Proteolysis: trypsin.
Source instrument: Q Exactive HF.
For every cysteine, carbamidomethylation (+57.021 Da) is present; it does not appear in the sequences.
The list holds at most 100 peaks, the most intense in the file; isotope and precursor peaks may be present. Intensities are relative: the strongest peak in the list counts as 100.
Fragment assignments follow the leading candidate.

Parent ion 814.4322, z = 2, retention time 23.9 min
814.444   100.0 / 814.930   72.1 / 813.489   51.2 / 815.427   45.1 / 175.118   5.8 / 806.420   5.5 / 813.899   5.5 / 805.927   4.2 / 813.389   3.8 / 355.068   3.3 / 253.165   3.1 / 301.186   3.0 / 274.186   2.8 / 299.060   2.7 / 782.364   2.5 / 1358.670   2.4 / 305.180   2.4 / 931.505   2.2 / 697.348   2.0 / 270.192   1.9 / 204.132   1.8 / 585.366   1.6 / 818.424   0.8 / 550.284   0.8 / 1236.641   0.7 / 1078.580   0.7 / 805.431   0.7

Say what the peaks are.
y2 = 204.132, y3 = 305.180, y6 = 550.284, y7 = 697.348, y13 = 1358.670, b2 = 270.192, b7 = 818.424, b8 = 931.505, b9 = 1078.580, b11 = 1236.641, b2-NH3 = 253.165, precursor-H2O²⁺ = 805.431

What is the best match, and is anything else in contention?
IRPGQEHIFSASTGK
Probability: 99%